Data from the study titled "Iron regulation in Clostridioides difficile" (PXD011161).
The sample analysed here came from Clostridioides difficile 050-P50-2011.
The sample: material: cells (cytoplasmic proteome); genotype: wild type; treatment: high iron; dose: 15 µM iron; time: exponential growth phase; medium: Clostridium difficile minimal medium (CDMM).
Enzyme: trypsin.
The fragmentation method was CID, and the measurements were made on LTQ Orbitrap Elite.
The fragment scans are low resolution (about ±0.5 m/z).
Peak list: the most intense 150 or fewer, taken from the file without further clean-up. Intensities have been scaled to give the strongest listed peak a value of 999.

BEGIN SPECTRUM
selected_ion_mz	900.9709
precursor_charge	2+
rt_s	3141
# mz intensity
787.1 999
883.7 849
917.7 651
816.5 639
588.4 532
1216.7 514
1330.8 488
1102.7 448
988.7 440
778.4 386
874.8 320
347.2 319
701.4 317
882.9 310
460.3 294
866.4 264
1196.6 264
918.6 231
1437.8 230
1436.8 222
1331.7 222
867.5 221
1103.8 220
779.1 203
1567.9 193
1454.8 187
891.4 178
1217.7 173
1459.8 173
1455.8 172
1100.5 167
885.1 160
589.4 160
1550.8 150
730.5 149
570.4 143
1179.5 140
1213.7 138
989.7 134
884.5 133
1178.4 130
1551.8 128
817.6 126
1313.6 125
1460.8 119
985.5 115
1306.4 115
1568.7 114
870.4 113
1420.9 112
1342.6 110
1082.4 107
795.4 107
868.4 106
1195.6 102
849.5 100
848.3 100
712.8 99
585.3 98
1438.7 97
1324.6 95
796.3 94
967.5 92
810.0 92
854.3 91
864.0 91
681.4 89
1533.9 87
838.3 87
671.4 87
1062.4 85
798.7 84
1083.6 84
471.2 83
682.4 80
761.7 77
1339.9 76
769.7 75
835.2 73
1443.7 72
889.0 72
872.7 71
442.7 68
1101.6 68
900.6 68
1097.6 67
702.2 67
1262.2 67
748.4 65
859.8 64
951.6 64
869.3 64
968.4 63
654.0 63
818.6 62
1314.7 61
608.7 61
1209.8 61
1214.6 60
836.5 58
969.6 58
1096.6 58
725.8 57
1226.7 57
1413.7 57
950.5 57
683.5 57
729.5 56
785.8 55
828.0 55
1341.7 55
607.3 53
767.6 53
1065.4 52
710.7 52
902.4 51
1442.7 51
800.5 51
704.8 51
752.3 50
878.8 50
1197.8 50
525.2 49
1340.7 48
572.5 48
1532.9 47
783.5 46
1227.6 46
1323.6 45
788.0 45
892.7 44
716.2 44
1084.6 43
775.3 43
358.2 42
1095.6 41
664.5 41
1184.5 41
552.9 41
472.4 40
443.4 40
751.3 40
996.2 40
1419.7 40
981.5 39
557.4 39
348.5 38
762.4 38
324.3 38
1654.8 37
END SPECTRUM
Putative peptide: EVLENNNATDIQIISK
Assignment confidence: 99%
Could also be: none
Formula: C76H129N21O29
Explained intensity: 57%
Backbone bonds with an ion: 15 of 15
Source protein: Pyruvate kinase (pyk, A0AB74R186)
Protein positions: 207-222
Observed mass: 1799.927 Da
Peak labels: 347.2: y3+, 460.3: y4+, 588.4: y5+, 701.4: y6+, 816.5: y7+, 917.7: y8+, 988.7: y9+, 1102.7: y10+, 1216.7: y11+, 1330.8: y12+, 1459.8: y13+, 730.5: y13++, 787.1: y14++, 836.5: y15++, 471.2: b4+, 585.3: b5+, 985.5: b9+, 1100.5: b10+, 1213.7: b11+, 1341.7: b12+, 1454.8: b13+, 1567.9: b14+, 1654.8: b15+, 570.4: y5-H2O+, 1442.7: y13-NH3+, 324.3: b3-H2O+, 681.4: b6-H2O+, 795.4: b7-H2O+, 866.4: b8-H2O+, 967.5: b9-H2O+, 1195.6: b11-H2O+, 1196.6: b11-NH3+, 1323.6: b12-H2O+, 1324.6: b12-NH3+, 1436.8: b13-H2O+, 1437.8: b13-NH3+, 1550.8: b14-NH3+, 557.4: a5+, 671.4: a6+, 589.4: y5+ iso1, 702.2: y6+ iso1, 817.6: y7+ iso1, 918.6: y8+ iso1, 989.7: y9+ iso1, 1101.6: b10+ iso1, 1103.8: y10+ iso1, 1197.8: b11-NH3+ iso1, 1214.6: b11+ iso1, 1217.7: y11+ iso1, 1331.7: y12+ iso1, 1438.7: b13-NH3+ iso1, 1455.8: b13+ iso1, 1460.8: y13+ iso1, 1551.8: b14-NH3+ iso1, 1568.7: b14+ iso1